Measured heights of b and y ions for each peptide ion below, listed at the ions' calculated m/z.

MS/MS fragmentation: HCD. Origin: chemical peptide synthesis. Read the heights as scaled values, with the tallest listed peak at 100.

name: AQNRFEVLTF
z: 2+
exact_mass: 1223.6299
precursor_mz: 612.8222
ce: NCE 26
x: [166.09,200.10,267.13,373.68,380.22,423.22,470.25,479.29,479.76,530.28,617.32,746.36,845.43,958.51,1025.54,1059.56]
relInt: [26.0,4.0,89.0,3.0,8.0,17.0,3.0,1.0,20.0,48.0,2.0,19.0,62.0,100.0,4.0,18.0]
label: ["y1","b2","y2","b6²⁺","y3","b7²⁺","b4","y4","b8²⁺","b9²⁺","b5","b6","b7","b8","y8","b9"]

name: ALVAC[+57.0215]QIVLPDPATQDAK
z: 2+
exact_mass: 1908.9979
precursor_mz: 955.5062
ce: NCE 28
x: [185.13,218.15,284.20,333.18,355.23,461.24,515.26,562.28,643.32,730.37,756.41,845.40,855.48,942.45,968.56,1055.54,1154.61,1267.69,1395.75,1555.78,1626.82]
relInt: [4.0,1.0,9.0,3.0,6.0,3.0,5.0,4.0,16.0,39.0,30.0,2.0,22.0,100.0,10.0,44.0,43.0,13.0,3.0,2.0,1.0]
label: ["b2","y2","b3","y3","b4","y4","b5","y5","b6","y7","b7","y8","b8","y9","b9","y10","y11","y12","y13","y14","y15"]

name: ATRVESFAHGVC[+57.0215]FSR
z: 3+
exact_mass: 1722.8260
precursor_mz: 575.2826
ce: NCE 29
x: [173.09,175.12,262.15,285.13,329.19,409.22,431.70,467.22,500.25,528.76,557.30,569.25,578.30,584.27,644.34,648.79,658.31,668.32,698.33,725.34,731.85,775.36,776.38,791.40,862.44,933.44]
relInt: [4.0,12.0,2.0,2.0,3.0,4.0,53.0,9.0,28.0,37.0,12.0,36.0,10.0,7.0,11.0,2.0,5.0,18.0,3.0,100.0,4.0,4.0,2.0,20.0,73.0,4.0]
label: ["b2","y1","y2","y4²⁺","b3","y3","y7²⁺","y8²⁺","b9²⁺","b10²⁺","b5","y4","b11²⁺","y10²⁺","b6","y11²⁺","b12²⁺","y5","y12²⁺","y6","b13²⁺","b14²⁺","y13²⁺","b7","b8","y8"]

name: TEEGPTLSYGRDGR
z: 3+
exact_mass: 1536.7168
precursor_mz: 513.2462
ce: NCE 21
x: [231.10,232.14,360.14,405.70,417.16,462.24,512.76,561.29,589.80,654.32,718.84]
relInt: [29.0,2.0,5.0,2.0,2.0,1.0,2.0,10.0,31.0,100.0,5.0]
label: ["b2","y2","b3","y7²⁺","b4","y8²⁺","y9²⁺","y10²⁺","y11²⁺","y12²⁺","y13²⁺"]

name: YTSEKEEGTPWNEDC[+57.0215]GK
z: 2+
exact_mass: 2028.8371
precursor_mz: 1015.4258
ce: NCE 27
x: [204.13,265.12,352.15,364.16,479.19,481.19,608.23,722.28,738.33,775.33,839.85,867.37,883.37,908.36,924.39,1005.41,1025.44,1106.46,1163.48,1292.52,1308.57,1421.56,1551.66,1666.69]
relInt: [7.0,9.0,4.0,39.0,18.0,8.0,8.0,18.0,19.0,10.0,5.0,27.0,22.0,5.0,4.0,100.0,40.0,7.0,27.0,15.0,5.0,23.0,4.0,6.0]
label: ["y2","b2","b3","y3","y4","b4","y5","y6","b6","y13²⁺","y14²⁺","b7","y15²⁺","y7","b8","y8","b9","y9","y10","y11","b11","y12","b13","b14"]

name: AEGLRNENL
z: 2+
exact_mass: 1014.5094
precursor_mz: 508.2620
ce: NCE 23
x: [132.10,201.09,246.14,258.11,371.19,385.69,408.22,442.71,472.74,489.23,527.29,641.34,645.33,758.42,770.38,815.44,884.42,944.48]
relInt: [13.0,62.0,16.0,9.0,3.0,5.0,8.0,41.0,8.0,2.0,6.0,5.0,17.0,6.0,30.0,100.0,31.0,3.0]
label: ["y1","b2","y2","b3","b4","b7²⁺","y7²⁺","b8²⁺","y8²⁺","y4","b5","b6","y5","y6","b7","y7","b8","y8"]

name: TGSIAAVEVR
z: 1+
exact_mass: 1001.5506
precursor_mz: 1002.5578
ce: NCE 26
x: [175.12,274.19,403.23,430.23,501.27,502.30,573.34,600.34,644.37,729.38,828.45,844.49]
relInt: [47.0,100.0,5.0,6.0,14.0,3.0,4.0,14.0,5.0,13.0,7.0,4.0]
label: ["y1","y2","y3","b5","b6","y4","y5","b7","y6","b8","b9","y8"]

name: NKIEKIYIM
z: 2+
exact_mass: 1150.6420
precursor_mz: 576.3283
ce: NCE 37
x: [150.06,243.15,263.14,356.23,363.73,426.21,445.26,485.27,613.37,667.38,726.45,796.43,889.51,909.51]
relInt: [96.0,100.0,77.3,98.7,8.0,8.0,10.7,34.7,32.0,10.7,45.3,20.0,45.3,13.3]
label: ["y1","b2","y2","b3","b6²⁺","y3","b7²⁺","b4","b5","y5","b6","y6","b7","y7"]

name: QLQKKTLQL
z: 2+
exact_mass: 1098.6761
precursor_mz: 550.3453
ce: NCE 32
x: [132.10,242.15,260.16,370.21,373.24,420.77,429.77,484.80,486.32,602.39,626.40,727.45,730.48,840.53,858.54,971.62]
relInt: [15.2,100.0,41.3,6.5,4.3,34.8,8.7,52.2,13.0,30.4,4.3,19.6,37.0,32.6,41.3,8.7]
label: ["y1","b2","y2","b3","y3","b7²⁺","y7²⁺","b8²⁺","y8²⁺","y5","b5","b6","y6","b7","y7","y8"]